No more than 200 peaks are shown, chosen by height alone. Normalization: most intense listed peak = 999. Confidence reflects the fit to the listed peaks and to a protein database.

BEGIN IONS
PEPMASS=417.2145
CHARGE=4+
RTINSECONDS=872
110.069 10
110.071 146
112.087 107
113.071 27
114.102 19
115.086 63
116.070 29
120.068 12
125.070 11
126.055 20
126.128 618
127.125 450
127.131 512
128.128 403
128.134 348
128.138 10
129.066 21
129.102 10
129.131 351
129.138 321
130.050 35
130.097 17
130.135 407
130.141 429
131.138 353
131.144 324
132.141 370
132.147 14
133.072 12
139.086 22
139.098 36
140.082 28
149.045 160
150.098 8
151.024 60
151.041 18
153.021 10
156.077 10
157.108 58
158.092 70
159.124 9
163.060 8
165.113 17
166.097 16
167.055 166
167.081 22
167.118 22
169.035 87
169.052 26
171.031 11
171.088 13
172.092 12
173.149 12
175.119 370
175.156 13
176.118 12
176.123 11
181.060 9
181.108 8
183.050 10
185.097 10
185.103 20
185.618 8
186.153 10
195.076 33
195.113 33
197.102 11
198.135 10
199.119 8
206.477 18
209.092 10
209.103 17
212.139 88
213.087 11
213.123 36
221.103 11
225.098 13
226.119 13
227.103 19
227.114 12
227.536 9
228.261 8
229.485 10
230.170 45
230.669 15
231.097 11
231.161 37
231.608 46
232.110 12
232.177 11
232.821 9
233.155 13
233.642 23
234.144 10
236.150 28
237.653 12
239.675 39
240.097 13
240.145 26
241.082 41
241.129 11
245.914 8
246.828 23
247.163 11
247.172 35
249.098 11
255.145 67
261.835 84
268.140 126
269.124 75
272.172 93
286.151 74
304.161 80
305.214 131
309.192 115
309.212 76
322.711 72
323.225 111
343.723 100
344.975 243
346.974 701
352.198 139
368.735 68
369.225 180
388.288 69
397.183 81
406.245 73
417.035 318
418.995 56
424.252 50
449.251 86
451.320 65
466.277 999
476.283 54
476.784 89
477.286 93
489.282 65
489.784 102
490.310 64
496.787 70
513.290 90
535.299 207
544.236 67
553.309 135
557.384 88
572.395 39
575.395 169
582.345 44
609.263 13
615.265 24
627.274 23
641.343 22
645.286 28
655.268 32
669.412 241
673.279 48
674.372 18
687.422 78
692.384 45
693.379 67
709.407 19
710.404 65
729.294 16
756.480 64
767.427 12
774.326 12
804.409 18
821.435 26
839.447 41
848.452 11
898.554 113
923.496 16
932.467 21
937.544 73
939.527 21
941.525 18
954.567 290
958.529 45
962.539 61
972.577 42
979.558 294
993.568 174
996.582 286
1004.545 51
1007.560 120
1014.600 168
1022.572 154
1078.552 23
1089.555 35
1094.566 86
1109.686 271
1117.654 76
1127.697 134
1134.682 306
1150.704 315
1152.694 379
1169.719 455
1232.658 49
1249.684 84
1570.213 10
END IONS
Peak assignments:
- 112.09: immonium R-NH3
- 126.13: tag reporter
- 127.13: tag reporter
- 127.13: tag reporter
- 128.13: tag reporter
- 128.13: tag reporter
- 128.14: tag reporter
- 129.13: tag reporter
- 129.14: tag reporter
- 130.14: tag reporter
- 130.14: tag reporter
- 131.14: tag reporter
- 131.14: tag reporter
- 132.14: tag reporter
- 132.15: tag reporter
- 157.11: y1-H2O
- 158.09: y1-NH3
- 175.12: y1
- 176.12: y1 13C
- 268.14: b2-H2O
- 269.12: b2-NH3
- 286.15: b2
- 304.16: y2
- 305.21: whole tag
- 368.74: y3 2+
- 397.18: b3-H2O
- 424.25: y4-NH3 2+
- 544.24: b4
- 645.29: a5
- 655.27: b5-H2O
- 673.28: b5
- 993.57: y5
Proposed sequence: EREEEEQK[TMTpro]ER [fairly confident]
Mods: a TMTpro tag on K8
Monoisotopic mass: 1664.8290 Da
Precursor error: -0.1 ppm
Backbone bonds with an ion: 6 of 9
From protein: Apoptotic chromatin condensation inducer in the nucleus (Acin1, Q9JIX8)
Position in protein: 1253-1262
Organism: Mus musculus
Order not fixed by the main ion series: E1-R2, E6-Q7

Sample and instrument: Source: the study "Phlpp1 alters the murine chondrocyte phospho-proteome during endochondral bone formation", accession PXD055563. The analysed material came from Mus musculus. Experimental condition: material: chondrocytes; extract: total protein (unenriched); fraction: 08. The peptides result from digestion with trypsin. The experiment used Orbitrap Fusion Lumos as its mass spectrometer.